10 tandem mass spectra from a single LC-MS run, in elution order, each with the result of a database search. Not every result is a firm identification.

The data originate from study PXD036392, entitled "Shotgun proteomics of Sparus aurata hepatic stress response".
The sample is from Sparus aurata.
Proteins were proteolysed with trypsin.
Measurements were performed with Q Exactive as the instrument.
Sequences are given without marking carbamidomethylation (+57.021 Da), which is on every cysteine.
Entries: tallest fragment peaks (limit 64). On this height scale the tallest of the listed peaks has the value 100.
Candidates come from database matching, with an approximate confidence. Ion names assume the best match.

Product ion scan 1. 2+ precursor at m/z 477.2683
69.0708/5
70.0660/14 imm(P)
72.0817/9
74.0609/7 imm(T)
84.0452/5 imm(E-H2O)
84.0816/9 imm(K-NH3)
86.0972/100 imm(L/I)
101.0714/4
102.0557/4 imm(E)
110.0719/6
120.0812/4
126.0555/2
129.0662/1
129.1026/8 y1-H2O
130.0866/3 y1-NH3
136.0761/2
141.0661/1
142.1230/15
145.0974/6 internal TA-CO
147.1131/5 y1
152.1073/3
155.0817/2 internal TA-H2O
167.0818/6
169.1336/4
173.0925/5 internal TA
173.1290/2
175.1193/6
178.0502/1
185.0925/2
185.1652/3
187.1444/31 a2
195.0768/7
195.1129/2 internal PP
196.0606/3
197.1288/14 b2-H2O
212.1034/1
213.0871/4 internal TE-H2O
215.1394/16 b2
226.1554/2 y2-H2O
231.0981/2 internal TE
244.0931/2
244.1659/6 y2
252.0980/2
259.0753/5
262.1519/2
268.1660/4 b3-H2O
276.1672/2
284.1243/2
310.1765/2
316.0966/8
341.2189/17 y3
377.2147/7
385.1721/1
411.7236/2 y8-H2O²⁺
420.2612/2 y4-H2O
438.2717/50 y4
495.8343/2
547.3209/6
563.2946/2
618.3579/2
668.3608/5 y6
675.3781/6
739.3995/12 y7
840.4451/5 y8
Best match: ITATEPPPK
Confidence: 99%
Not ruled out: none found
Chemical formula: C43H72N10O14
Cleavages seen: 7 of 8
Species: Sparus aurata
Precursor neutral mass: 952.522 Da

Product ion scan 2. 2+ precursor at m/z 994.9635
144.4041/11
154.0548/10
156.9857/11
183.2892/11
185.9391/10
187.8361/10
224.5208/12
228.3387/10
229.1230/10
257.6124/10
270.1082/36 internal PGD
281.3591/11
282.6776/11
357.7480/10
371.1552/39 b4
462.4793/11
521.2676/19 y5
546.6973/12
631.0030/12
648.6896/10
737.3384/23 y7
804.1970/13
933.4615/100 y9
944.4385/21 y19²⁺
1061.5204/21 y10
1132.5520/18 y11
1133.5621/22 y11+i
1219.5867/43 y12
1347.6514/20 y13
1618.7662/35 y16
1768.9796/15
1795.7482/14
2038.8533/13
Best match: TPGDPSSQSAQPVSETTGSR
Confidence: 90%
Not ruled out: none found
Chemical formula: C79H129N25O35
Cleavages seen: 9 of 19
Species: Sparus aurata
Precursor neutral mass: 1987.912 Da

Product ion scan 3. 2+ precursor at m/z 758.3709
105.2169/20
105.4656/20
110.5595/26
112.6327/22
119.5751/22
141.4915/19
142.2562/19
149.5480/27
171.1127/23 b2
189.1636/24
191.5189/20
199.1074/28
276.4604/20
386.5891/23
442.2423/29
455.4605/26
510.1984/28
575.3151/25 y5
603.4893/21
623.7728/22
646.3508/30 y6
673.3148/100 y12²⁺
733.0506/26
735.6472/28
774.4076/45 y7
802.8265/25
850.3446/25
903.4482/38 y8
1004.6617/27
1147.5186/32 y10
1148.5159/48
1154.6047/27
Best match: GIPTDEEQATGLER
Confidence: 90%
Not ruled out: none found
Chemical formula: C62H102N18O26
Cleavages seen: 6 of 13
Species: Sparus aurata
Precursor neutral mass: 1514.727 Da

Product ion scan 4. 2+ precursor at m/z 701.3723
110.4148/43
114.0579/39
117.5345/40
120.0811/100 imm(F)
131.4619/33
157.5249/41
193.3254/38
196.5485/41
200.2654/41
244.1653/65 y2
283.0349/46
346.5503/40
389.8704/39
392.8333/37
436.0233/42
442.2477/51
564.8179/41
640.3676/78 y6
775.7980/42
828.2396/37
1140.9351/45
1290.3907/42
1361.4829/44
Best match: LSFSQQAPAEVPK
Confidence: 60%
Not ruled out: none found
Precursor neutral mass: 1400.730 Da

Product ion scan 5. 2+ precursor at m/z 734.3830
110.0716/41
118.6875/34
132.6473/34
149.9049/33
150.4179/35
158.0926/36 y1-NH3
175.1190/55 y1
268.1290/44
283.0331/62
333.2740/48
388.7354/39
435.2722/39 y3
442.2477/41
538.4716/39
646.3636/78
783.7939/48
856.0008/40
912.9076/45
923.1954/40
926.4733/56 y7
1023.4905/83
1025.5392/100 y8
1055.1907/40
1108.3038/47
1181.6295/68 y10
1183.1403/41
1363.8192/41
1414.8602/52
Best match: GTQGVVTNFEIFR
Confidence: 90%
Not ruled out: none found
Chemical formula: C66H102N18O20
Cleavages seen: 5 of 12
Species: Sparus aurata
Precursor neutral mass: 1466.751 Da

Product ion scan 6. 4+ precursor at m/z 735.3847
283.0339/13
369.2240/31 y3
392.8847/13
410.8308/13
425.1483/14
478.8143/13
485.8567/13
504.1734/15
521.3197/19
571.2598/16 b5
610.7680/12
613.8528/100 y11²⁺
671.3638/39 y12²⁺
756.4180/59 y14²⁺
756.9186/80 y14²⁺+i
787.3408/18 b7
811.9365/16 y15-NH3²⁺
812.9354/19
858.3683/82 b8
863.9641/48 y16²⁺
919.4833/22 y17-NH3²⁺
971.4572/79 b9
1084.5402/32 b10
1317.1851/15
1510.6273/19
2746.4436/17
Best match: FAHTNSEALLQSQGIDGEGVVLFRPPR
Confidence: 90%
Not ruled out: none found
Chemical formula: C130H204N38O40
Cleavages seen: 10 of 26
Species: Sparus aurata
Precursor neutral mass: 2937.510 Da

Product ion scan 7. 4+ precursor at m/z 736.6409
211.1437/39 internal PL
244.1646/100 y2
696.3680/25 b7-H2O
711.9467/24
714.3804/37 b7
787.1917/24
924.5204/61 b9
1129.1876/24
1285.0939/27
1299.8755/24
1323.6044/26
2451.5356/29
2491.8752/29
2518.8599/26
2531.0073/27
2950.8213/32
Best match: YPVPVGTPLISPLVQWDHAQTWDVPK
Confidence: 60%
Not ruled out: none found
Precursor neutral mass: 2942.534 Da

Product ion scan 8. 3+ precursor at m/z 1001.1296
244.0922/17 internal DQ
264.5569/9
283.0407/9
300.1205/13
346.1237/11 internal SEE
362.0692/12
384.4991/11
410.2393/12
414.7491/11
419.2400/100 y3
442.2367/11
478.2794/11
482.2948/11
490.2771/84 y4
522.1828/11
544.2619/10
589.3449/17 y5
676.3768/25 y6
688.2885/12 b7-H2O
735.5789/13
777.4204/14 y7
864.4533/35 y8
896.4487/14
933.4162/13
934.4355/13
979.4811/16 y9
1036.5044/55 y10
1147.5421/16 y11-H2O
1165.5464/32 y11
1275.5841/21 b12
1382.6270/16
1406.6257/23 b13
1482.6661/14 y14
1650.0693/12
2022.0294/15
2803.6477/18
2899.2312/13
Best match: ALYDGADQVVENMLTSEEGDSTSVAPFR
Confidence: 90%
Not ruled out: none found
Chemical formula: C127H197N33O49S
Cleavages seen: 12 of 27
Species: Sparus aurata
Precursor neutral mass: 3000.367 Da

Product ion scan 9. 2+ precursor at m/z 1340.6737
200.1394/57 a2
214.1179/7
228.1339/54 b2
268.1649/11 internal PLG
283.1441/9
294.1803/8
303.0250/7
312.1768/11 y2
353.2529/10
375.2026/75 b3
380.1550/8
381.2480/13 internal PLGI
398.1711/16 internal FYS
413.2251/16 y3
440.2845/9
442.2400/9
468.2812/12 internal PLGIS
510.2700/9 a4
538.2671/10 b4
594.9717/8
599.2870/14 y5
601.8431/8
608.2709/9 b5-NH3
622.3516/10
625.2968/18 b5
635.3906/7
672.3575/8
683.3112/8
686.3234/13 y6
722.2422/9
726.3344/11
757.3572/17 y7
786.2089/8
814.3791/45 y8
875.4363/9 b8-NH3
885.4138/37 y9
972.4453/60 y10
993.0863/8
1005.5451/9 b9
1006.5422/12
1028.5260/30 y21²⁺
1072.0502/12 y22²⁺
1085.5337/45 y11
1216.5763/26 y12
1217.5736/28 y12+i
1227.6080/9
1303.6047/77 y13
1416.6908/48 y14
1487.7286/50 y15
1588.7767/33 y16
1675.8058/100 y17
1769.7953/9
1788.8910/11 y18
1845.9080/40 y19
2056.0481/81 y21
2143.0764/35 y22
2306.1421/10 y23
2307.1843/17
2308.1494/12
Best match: NIFYSPLGISTALSMLSAGASGETHR
Confidence: 99%
Not ruled out: none found
Chemical formula: C117H186N32O38S
Cleavages seen: 21 of 25
Species: Sparus aurata
Precursor neutral mass: 2679.333 Da

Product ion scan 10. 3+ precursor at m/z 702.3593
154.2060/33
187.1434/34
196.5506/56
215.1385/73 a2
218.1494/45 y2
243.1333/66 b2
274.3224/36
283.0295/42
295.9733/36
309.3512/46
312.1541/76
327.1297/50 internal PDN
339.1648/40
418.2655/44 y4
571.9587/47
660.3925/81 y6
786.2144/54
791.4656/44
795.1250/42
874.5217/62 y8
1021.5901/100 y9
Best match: LEETDAPDNVFTILESLAK
Confidence: 90%
Not ruled out: none found
Chemical formula: C93H149N21O34
Cleavages seen: 6 of 18
Species: Sparus aurata
Precursor neutral mass: 2104.056 Da